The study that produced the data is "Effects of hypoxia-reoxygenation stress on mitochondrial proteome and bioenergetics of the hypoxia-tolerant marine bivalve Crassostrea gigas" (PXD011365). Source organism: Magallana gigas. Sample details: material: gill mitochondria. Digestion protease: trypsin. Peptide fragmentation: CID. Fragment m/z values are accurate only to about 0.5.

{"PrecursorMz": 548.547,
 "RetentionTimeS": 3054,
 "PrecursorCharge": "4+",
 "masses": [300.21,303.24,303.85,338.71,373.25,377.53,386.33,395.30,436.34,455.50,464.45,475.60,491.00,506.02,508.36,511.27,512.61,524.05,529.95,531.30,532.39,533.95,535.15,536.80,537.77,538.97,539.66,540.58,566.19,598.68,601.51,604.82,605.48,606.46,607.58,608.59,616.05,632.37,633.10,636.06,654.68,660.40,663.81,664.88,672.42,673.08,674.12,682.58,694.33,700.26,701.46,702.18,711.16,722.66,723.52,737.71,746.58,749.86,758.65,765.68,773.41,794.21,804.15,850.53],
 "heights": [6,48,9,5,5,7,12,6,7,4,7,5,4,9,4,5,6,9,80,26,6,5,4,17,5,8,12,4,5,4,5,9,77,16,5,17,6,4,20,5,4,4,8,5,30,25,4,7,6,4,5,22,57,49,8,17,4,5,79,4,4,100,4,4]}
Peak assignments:
y4+	508.36
y5+	605.48
y5++	303.24
y11++	633.10
y13++	711.16
b6+	700.26
b14++	758.65
b14+++	506.02
b15++	794.21
b15+++	529.95
b3+ or b7++	386.33
b13++ or y13-H2O++	702.18
y5+ isotope	606.46
Leading candidate: WKAAQDAGVFKAEIAPITM(ox)K
How sure: high, 99%
Mods: oxidation on M19 | Elemental formula: C100H159N25O28S | Calculated monoisotopic mass: 2190.1507 Da | Share of listed intensity explained: 55%